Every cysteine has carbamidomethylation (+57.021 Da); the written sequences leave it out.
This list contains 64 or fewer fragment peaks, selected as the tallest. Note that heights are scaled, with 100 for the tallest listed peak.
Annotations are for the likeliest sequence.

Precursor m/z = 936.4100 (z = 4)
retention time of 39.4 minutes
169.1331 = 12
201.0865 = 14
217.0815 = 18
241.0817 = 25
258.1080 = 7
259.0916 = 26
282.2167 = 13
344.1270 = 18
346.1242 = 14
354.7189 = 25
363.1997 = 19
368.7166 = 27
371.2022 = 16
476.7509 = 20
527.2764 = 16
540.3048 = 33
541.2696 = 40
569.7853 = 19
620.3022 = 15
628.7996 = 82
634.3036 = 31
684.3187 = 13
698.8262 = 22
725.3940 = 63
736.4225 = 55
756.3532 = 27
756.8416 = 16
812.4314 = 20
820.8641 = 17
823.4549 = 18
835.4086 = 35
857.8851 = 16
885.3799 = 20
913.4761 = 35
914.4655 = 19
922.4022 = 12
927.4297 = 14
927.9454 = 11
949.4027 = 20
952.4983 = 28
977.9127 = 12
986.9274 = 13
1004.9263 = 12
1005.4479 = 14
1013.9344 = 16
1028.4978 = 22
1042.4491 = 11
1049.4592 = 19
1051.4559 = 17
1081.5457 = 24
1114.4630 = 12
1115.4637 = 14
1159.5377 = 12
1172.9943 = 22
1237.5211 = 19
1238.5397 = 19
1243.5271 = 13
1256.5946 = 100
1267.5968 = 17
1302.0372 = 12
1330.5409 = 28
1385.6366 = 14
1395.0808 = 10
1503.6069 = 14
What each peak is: 1256.59 is y12+, 628.80 is y12++, 725.39 is y7+, 913.48 is y9+, 1330.54 is y24++, 1028.50 is y10+, 1172.99 is y21++, 812.43 is y8+, 363.20 is y7++, 1237.52 is y22++, 344.13 is internal-PMD, 371.20 is y3+, 857.89 is y16++, 1115.46 is y20++, 346.12 is internal-SEE, 1385.64 is y13+, 684.32 is y13-H2O++, 922.40 is y17++, 1159.54 is y11+, 977.91 is y18-NH3++, 1302.04 is y23++, 1042.45 is y19-NH3++, 1395.08 is y25++
Peptide call: (ac)-IKEEPVSEEGEEDEEQEAEEEPMDTSPSGLHSK [0.85]
Mods: acetylation on the N-terminus | Calculated monoisotopic mass: 3741.5847 Da | Matched intensity: 41% | Protein: DNA-directed RNA polymerase III subunit RPC5 (POLR3E, Q9NVU0) | Protein positions: 497-529 | Residues whose order the peaks leave open: I1-E8, E14-Q16, A18-E20, P27-L30, H31-K33

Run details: Sample: Homo sapiens. Digestion was done with trypsin. Which fragmentation method? HCD.